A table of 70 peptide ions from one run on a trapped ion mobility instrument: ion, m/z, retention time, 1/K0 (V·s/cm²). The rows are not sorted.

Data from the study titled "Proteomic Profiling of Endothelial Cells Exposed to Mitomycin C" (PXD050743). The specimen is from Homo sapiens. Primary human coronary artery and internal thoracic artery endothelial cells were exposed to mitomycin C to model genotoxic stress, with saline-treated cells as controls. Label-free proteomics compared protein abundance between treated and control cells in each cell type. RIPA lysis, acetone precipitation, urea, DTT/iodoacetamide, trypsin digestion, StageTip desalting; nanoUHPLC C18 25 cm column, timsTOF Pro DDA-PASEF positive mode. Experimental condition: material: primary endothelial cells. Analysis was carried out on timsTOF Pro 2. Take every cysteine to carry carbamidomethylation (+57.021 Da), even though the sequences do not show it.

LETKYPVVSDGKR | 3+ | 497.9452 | 12.1 min | 0.802
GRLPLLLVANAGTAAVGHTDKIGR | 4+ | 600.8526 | 41.2 min | 0.893
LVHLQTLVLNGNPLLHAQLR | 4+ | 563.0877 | 51.9 min | 0.873
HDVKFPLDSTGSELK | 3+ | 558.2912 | 24.7 min | 0.854
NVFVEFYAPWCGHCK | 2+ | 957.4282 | 50.0 min | 1.156
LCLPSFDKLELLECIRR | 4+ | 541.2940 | 55.1 min | 0.821
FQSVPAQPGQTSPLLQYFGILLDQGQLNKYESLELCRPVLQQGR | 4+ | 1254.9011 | 62.3 min | 1.332
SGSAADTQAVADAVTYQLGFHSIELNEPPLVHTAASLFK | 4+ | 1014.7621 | 61.0 min | 1.104
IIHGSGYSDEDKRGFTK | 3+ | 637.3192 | 8.9 min | 0.884
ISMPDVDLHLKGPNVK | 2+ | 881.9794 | 36.4 min | 1.121
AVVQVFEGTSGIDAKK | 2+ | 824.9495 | 26.7 min | 1.100
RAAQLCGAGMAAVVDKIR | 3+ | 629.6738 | 30.7 min | 0.921
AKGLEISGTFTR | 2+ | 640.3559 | 21.9 min | 0.942
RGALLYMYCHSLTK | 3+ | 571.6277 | 26.5 min | 0.855
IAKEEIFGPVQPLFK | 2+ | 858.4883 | 47.6 min | 1.085
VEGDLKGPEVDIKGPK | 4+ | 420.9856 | 18.8 min | 0.762
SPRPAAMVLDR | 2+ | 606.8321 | 17.2 min | 0.897
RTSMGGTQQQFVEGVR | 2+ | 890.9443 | 17.0 min | 1.078
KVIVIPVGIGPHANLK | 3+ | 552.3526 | 33.5 min | 0.891
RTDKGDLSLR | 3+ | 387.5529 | 8.3 min | 0.749
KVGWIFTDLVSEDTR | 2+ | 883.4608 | 52.6 min | 1.099
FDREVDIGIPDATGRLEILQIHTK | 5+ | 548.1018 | 49.1 min | 0.842
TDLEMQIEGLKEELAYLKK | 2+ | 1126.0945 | 54.6 min | 1.308
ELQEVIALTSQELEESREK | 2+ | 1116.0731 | 49.2 min | 1.314
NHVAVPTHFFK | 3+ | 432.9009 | 21.2 min | 0.747
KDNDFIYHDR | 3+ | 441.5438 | 10.3 min | 0.735
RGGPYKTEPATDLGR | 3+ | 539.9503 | 9.8 min | 0.860
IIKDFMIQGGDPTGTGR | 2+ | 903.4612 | 29.1 min | 1.096
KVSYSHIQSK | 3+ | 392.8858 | 6.3 min | 0.747
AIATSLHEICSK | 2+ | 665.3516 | 17.4 min | 0.987
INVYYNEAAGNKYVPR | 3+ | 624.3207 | 23.8 min | 0.927
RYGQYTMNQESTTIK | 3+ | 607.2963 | 14.0 min | 0.835
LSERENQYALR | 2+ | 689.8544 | 11.3 min | 0.986
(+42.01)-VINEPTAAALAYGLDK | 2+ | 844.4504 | 57.2 min | 1.165
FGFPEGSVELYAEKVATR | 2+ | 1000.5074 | 47.5 min | 1.287
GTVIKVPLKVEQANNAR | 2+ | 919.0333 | 22.6 min | 1.166
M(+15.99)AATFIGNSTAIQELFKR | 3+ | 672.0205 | 53.7 min | 0.916
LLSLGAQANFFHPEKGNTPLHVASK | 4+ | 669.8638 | 39.4 min | 0.933
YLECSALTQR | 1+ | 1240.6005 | 18.0 min | 1.523
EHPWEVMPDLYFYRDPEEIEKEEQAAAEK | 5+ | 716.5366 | 51.2 min | 0.944
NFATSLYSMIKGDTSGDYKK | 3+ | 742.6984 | 49.4 min | 0.954
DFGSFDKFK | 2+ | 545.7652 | 26.7 min | 0.886
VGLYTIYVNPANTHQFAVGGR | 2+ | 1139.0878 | 44.6 min | 1.276
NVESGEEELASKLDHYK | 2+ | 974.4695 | 26.7 min | 1.196
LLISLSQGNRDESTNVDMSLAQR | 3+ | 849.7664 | 40.3 min | 1.056
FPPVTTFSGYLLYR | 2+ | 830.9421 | 57.7 min | 1.090
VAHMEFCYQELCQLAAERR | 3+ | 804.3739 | 40.9 min | 0.992
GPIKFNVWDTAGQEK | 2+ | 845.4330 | 34.0 min | 1.060
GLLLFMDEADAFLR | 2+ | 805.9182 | 62.8 min | 1.048
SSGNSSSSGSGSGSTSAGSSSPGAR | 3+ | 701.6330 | 5.6 min | 0.953
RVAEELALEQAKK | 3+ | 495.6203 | 13.1 min | 0.802
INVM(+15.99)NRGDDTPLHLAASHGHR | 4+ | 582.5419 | 19.0 min | 0.845
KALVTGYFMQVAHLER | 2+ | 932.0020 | 41.3 min | 1.141
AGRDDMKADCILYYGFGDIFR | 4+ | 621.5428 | 56.7 min | 0.870
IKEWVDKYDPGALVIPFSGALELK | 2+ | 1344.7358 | 58.7 min | 1.370
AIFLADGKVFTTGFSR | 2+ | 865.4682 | 46.3 min | 1.169
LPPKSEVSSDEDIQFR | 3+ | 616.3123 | 21.5 min | 0.848
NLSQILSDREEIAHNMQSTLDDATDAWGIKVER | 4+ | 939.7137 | 57.1 min | 1.072
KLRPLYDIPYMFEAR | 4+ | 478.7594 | 48.9 min | 0.821
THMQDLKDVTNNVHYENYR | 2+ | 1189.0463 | 21.3 min | 1.286
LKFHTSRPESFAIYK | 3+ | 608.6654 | 21.5 min | 0.835
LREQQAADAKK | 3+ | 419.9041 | 5.3 min | 0.733
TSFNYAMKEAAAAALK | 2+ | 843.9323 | 35.9 min | 1.178
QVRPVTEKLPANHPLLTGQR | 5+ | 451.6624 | 18.8 min | 0.822
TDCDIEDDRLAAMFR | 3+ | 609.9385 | 38.9 min | 0.837
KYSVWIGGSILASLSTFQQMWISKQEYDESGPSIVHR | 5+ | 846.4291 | 62.5 min | 1.042
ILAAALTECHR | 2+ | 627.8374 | 18.9 min | 0.958
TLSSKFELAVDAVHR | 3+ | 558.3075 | 30.6 min | 0.854
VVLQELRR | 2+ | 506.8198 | 15.1 min | 0.859
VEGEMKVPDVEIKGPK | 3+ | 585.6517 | 25.1 min | 0.867